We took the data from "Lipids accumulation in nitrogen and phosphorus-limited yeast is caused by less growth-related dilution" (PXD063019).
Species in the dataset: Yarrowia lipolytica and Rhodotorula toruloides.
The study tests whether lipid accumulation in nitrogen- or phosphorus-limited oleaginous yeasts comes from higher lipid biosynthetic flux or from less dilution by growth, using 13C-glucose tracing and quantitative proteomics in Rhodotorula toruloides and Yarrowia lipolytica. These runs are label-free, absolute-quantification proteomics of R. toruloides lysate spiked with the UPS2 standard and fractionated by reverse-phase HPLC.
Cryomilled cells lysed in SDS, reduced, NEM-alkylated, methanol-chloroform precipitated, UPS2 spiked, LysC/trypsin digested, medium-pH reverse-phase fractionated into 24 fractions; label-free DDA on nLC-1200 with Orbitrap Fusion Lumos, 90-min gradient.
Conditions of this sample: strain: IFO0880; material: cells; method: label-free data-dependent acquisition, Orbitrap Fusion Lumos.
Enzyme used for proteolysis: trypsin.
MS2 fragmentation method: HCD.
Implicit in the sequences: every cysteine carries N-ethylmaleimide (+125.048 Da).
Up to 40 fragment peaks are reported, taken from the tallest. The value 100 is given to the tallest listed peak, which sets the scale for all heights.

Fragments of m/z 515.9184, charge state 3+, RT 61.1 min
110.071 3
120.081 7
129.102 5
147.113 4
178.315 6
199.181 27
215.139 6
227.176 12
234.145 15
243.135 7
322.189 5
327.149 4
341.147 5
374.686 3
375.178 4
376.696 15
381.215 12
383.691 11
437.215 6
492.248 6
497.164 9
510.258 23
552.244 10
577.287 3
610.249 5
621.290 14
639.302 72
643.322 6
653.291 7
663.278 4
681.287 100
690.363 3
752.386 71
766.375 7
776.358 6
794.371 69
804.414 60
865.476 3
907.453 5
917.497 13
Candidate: AIHDDEILEEFSK
Probability correct: 99%
Modified residues: none
Monoisotopic mass: 1544.7359 Da
Error: -1.6 ppm
Matched intensity: 82%
Measured neutral mass: 1544.733 Da
Marked peaks: 110.071 immonium H; 120.081 immonium F; 129.102 y1-H2O; 147.113 y1; 199.181 internal-IL-CO; 215.139 internal-EI-CO; 227.176 internal-IL; 234.145 y2; 243.135 internal-EI; 322.189 b3; 341.147 b6++; 376.696 y6++; 381.215 y3; 437.215 b4; 492.248 y4-H2O; 497.164 internal-HDDE; 510.258 y4; 552.244 b5; 621.290 y5-H2O; 639.302 y5; 653.291 a6; 663.278 b6-H2O; 681.287 b6; 752.386 y6; 766.375 a7; 776.358 b7-H2O; 794.371 b7; 865.476 y7; 907.453 b8